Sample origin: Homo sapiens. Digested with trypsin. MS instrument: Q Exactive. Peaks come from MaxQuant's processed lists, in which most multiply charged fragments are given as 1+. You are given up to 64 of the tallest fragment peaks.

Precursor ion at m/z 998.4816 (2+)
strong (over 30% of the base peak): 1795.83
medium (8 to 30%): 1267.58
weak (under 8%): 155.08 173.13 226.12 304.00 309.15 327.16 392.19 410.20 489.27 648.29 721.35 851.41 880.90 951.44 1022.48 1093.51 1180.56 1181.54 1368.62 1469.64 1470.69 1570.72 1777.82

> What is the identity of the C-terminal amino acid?
K (lysine).

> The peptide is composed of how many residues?
Residue count: 20.

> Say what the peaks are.
489.27 y4; 721.35 y6; 951.44 y8; 1022.48 y9; 1093.51 y10; 1180.56 y11; 1267.58 y12; 1368.62 y13; 1570.72 y15; 1795.83 y18; 1777.82 y18-H2O; 173.13 a2; 155.08 int. PG; 226.12 int. PGA; 327.16 int. PGAT

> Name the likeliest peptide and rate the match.
1. TVPGATTTSSAATETMENVK | very strong, 99%